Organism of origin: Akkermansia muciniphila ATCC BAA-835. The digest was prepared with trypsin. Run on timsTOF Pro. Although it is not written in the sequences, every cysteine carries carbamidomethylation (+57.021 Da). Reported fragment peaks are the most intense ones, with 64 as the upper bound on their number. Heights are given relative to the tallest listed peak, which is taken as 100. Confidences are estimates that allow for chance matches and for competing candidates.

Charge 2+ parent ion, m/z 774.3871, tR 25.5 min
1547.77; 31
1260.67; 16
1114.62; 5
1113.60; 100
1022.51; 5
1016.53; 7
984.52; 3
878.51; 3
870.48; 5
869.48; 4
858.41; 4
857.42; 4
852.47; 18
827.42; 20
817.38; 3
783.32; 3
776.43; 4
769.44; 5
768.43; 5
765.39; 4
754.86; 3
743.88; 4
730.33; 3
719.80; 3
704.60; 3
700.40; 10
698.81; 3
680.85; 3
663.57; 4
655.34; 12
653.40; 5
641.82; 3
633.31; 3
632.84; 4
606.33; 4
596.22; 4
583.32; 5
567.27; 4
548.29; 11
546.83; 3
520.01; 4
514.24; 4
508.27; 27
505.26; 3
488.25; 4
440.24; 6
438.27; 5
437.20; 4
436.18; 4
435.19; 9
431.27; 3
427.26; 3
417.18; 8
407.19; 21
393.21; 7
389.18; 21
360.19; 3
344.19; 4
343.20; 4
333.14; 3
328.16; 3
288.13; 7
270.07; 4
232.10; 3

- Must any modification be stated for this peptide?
  No modifications to list.

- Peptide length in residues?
  13 residues in total.

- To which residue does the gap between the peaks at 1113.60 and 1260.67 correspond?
  The gap comes to 147.07. The residue that fits is phenylalanine (F), residue mass 147.07.

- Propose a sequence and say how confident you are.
  ETGFPFTIFPYTK
Reliability: firm

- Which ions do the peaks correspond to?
  508.27 y4+
655.34 y5+
768.43 y6+
869.48 y7+
1016.53 y8+
1113.60 y9+
1260.67 y10+
435.19 b4+
393.21 y3-H2O+
548.29 y9-H2O++
417.18 b4-H2O+
514.24 b5-H2O+
1022.51 b9-H2O+
407.19 a4+
765.39 precursor-H2O++
1547.77 precursor+
606.33 int(PFTIF)

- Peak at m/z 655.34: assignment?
  The signal at m/z 655.34 is annotated y5+: the last 5 residues (FPYTK), charge 1+.

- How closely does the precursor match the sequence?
  m/z (calc) = 774.3927; error = -7.2 ppm.